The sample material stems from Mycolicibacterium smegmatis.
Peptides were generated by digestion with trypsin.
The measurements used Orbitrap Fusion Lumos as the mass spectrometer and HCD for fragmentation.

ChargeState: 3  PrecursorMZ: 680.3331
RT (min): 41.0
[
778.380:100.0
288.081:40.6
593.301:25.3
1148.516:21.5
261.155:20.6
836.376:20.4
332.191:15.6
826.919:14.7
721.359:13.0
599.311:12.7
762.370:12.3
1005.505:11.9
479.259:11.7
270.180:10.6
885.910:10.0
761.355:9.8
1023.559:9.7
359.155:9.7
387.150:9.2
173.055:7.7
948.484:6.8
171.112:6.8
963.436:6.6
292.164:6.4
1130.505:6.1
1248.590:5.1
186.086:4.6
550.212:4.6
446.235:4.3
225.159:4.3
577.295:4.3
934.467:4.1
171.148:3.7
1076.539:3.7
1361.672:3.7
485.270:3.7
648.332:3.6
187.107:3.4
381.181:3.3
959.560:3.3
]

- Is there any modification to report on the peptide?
  Negative.

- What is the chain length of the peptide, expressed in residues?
  Peptide length = 21 residues.

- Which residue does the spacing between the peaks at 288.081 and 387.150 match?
  The distance between the peaks is 99.069, which fits the residue mass of valine (V), 99.068.

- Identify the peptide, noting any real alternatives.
  DGDVYKIGDAGGLGQNFAGGK, near certain, 99%

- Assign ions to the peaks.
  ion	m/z
y8+	778.380
b3+	288.081
y6+	593.301
b12+	1148.516
y3+	261.155
y4+	332.191
y17++	826.919
y7+	721.359
y11+	1005.505
y5+	479.259
y8-NH3+	761.355
a4+	359.155
b4+	387.150
b2+	173.055
y10+	948.484
int(IG)	171.112
b9+	963.436
int(YK)	292.164
b12-H2O+	1130.505
y14+	1248.590
int(GQ)	186.086
b5+	550.212
y9++	446.235
y12+	1076.539
y15+	1361.672
y2-NH3+	187.107
y8-NH3++	381.181

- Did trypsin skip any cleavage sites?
  1, on the C-terminal side of K6.